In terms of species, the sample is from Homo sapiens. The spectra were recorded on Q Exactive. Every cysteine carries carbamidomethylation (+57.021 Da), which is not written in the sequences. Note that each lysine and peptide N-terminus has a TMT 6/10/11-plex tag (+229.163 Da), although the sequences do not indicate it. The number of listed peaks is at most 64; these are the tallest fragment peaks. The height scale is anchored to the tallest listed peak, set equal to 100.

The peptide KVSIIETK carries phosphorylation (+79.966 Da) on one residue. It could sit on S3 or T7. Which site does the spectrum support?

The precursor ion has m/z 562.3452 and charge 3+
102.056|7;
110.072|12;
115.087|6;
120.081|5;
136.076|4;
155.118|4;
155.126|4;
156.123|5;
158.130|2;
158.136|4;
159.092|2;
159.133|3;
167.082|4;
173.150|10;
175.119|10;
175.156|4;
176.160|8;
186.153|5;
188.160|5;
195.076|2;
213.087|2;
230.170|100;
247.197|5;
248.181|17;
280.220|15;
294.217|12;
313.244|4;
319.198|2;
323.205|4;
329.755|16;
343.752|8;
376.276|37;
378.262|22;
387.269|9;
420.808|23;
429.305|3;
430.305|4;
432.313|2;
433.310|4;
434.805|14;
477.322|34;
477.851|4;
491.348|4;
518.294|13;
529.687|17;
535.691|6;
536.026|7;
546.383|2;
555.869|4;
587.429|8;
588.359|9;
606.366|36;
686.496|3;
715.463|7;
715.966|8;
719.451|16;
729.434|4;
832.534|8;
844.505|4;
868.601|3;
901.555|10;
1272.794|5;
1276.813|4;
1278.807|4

The ion evidence from y2 at 477.322, y3 at 606.366 and y4 at 719.451 matches a modified S3 and not a modification on T7. The site is S3: KVS(+79.97)IIETK.

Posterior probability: 0.99
Peak identities: 230.170 is tag ion, 376.276 is y1, 606.366 is y3, 477.322 is y2, 378.262 is b3-H3PO4 2+, 529.687 is precursor-H3PO4 3+, 719.451 is y4, 434.805 is b4-H3PO4 2+, 294.217 is b1 2+, 901.555 is y6-H3PO4, 588.359 is y3-H2O, 343.752 is b2 2+, 832.534 is y5, 587.429 is b1, 102.056 is Imm-E, 555.869 is b6-H3PO4 2+, 491.348 is b5-H3PO4 2+, 686.496 is b2, 868.601 is b4-H3PO4